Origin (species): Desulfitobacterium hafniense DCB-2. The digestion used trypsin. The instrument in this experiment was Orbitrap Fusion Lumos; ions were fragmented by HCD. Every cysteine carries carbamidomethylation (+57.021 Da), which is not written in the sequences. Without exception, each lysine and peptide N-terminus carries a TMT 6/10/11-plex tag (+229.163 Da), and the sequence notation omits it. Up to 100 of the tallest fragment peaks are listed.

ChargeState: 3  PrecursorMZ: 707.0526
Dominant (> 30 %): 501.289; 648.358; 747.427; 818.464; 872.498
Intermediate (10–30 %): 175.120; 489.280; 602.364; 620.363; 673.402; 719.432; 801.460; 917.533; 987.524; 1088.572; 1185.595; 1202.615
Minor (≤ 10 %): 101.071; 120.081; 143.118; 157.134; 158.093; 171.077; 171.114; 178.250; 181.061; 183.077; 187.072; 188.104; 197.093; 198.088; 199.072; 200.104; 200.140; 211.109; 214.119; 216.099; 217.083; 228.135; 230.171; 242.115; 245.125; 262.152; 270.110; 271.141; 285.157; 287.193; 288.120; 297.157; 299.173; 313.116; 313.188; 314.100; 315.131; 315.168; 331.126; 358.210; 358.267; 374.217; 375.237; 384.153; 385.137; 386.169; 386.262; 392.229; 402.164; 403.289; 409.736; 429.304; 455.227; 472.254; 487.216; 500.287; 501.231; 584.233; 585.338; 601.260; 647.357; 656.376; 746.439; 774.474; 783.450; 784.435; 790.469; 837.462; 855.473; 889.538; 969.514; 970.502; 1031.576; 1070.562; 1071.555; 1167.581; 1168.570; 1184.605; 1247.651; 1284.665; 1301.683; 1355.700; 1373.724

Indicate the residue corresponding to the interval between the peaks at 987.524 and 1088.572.
The interval measures 101.048 and matches threonine (T), residue mass 101.048.

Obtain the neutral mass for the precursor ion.
Take the m/z, subtract 1.00728, multiply what remains by 3, and you get 2118.136 Da.

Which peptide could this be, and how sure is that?
GVDFVAVNTDAQAINLSR [almost certain, 99%]

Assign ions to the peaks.
175.12 [y1], 262.15 [y2], 375.24 [y3], 489.28 [y4], 602.36 [y5], 673.40 [y6], 801.46 [y7], 872.50 [y8], 987.52 [y9], 1088.57 [y10], 1202.62 [y11], 1301.68 [y12], 287.19 [b1], 386.26 [b2], 501.29 [b3], 648.36 [b4], 747.43 [b5], 818.46 [b6], 917.53 [b7], 1031.58 [b8], 1247.65 [b10], 158.09 [y1-NH3], 245.13 [y2-NH3], 358.21 [y3-NH3], 472.25 [y4-NH3], 585.34 [y5-NH3], 656.38 [y6-NH3], 783.45 [y7-H2O], 784.44 [y7-NH3], 392.23 [y7-H2O²⁺], 855.47 [y8-NH3], 969.51 [y9-H2O], 970.50 [y9-NH3], 1070.56 [y10-H2O], 1071.56 [y10-NH3], 1184.61 [y11-H2O], 1185.60 [y11-NH3], 1284.67 [y12-NH3], 1355.70 [y13-NH3], 358.27 [a2], 620.36 [a4], 719.43 [a5], 790.47 [a6], 889.54 [a7], 143.12 [internal VA-CO], 171.11 [internal VA], 187.07 [internal DA], 188.10 [internal NT-CO], 198.09 [internal NT-H2O], 199.07 [internal TD-H2O], 200.10 [internal AQ], 200.14 [internal IN-CO], 214.12 [internal VN], 216.10 [internal NT], 217.08 [internal TD], 228.14 [internal IN], 270.11 [internal TDA-H2O], 271.14 [internal AQA], 285.16 [internal AVN], 288.12 [internal TDA], 297.16 [internal VNT-H2O], 299.17 [internal AIN], 313.12 [internal NTD-H2O], 313.19 [internal QAI], 315.13 [internal DAQ], 315.17 [internal VNT], 331.13 [internal NTD], 386.17 [internal DAQA], 402.16 [internal NTDA], 101.07 [imm(Q)], 120.08 [imm(F)], 230.17 [tag ion]

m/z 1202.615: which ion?
The peak at m/z 1202.615 is the ion y11, which here means the last 11 residues (NTDAQAINLSR), charge 1+.